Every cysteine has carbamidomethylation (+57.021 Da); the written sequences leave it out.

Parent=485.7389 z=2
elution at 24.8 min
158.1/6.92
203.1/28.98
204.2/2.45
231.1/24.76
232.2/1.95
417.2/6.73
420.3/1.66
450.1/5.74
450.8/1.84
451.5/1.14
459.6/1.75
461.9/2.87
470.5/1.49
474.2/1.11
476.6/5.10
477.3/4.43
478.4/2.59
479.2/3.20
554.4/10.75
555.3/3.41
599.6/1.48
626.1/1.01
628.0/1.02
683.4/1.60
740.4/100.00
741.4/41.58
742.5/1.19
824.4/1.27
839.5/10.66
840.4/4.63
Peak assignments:
m/z 554.4: y4
m/z 740.4: y6 +GE
m/z 839.5: y7 +V
m/z 231.1: b2 +MV
m/z 417.2: b4 +GE
m/z 824.4: b7 +PYF
m/z 203.1: a2
m/z 555.3: y4 13C
m/z 741.4: y6 13C
m/z 840.4: y7 13C
Suggested sequence: MVGEPYFK (prob. 99%)
Mods: none
Chemical formula: C46H67N9O12S
Monoisotopic mass: 969.4630 Da
Explained intensity: 82%
Bond coverage: 4 of 7
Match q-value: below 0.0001
Precursor neutral mass: 969.463 Da
Stretches of unproven order: G3-E4, P5-F7

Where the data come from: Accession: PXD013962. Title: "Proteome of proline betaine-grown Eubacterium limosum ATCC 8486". Sample species: Eubacterium limosum. The study asks which enzymes let the human gut acetogen Eubacterium limosum demethylate proline betaine to N-methyl proline. Cells grown on defined medium with proline betaine were profiled by proteomics, and the proteomes were compared with lactate-grown cells to find the proline betaine:tetrahydrofolate methyltransferase system. Anaerobic cultures harvested at OD600 0.45; cryogrinding, RIPA and urea/thiourea lysis, TCA precipitation, trypsin digestion; 2D LC (high-pH C18, 8 fractions, then low-pH C18) on Orbitrap Fusion with CID/ETD ion-trap MS2. Sample conditions: strain: ATCC 8486; material: cells; medium: defined medium with 50 mM proline betaine; treatment: growth substrate proline betaine. Proteolytic enzyme: trypsin. What were the spectra measured on? Orbitrap Fusion. Fragment m/z values are accurate only to about 0.5.